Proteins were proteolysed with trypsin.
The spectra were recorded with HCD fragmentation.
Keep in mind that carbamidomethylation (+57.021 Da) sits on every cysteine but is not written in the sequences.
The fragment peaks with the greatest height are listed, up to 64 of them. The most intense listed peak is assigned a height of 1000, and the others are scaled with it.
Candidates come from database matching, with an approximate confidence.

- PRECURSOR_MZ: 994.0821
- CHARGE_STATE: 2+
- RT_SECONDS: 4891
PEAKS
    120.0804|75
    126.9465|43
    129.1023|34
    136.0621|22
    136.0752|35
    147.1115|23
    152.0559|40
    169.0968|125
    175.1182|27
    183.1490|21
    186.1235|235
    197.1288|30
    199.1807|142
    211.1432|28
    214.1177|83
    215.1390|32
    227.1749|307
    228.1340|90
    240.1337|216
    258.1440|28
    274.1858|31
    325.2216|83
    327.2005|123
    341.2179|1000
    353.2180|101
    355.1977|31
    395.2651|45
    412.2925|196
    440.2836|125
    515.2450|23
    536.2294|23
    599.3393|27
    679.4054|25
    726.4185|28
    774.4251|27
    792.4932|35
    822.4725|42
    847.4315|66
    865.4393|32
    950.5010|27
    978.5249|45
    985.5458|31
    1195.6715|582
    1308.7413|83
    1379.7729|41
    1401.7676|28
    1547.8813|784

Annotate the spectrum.
120.0804 [imm. F], 129.1023 [y1-18], 136.0752 [imm. Y], 147.1115 [y1], 169.0968 [int(PA)], 183.1490 [int(LP-28)], 186.1235 [int(NV-28)], 197.1288 [int(VP)], 199.1807 [a2], 211.1432 [int(LP)], 214.1177 [int(NV)], 227.1749 [b2], 228.1340 [int(LN)], 240.1337 [int(PAA)], 327.2005 [int(LNV)], 341.2179 [b3], 353.2180 [int(PAAL)], 395.2651 [int(ALPL)], 412.2925 [a4], 440.2836 [b4], 679.4054 [b7], 792.4932 [b8], 822.4725 [y8], 985.5458 [y9], 1195.6715 [y11], 1308.7413 [y12], 1379.7729 [y13], 1547.8813 [y15]

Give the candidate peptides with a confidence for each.
ILNVPAALPLYFTATALAK
ID confidence: secure

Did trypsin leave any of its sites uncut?
No.

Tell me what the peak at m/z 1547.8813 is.
At m/z 1547.8813 the ion is y15, which denotes the last 15 residues (PAALPLYFTATALAK), charge 1+.